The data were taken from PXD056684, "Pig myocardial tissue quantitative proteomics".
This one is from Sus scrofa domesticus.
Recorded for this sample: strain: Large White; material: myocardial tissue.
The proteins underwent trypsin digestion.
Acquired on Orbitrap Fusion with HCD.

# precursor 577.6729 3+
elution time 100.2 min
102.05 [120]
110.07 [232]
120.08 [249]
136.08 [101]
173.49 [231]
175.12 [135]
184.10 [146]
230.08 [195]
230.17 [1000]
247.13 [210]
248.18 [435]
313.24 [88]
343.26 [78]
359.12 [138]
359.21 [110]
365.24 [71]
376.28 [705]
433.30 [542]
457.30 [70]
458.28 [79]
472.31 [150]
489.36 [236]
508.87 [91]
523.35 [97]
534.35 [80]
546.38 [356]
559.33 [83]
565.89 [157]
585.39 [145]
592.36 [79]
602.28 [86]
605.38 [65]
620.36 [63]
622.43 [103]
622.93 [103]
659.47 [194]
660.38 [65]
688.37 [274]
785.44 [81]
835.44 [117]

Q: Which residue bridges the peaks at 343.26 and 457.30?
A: Taking the difference yields 114.04, in agreement with asparagine (N), residue mass 114.04.

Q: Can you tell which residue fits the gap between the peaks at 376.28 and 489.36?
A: The difference is 113.08, which corresponds to leucine or isoleucine (L/I), residue mass 113.08.

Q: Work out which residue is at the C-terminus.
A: K = lysine.

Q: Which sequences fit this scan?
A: (tmt)-LNEQASEQILK(tmt) [0.99]

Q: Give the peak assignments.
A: 376.28 = y1; 489.36 = y2; 343.26 = b1; 457.30 = b2; 785.44 = b5; 102.05 = imm E; 230.17 = tag ion

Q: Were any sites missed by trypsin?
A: None.

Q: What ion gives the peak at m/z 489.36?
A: That's y2 at m/z 489.36, in other words the last 2 residues (LK), charge 1+.

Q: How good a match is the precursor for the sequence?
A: Error -0.6 ppm vs. calculated m/z 577.6733.

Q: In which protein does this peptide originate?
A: Uncharacterized protein (A0A8D0YNH5), residues 44 to 54.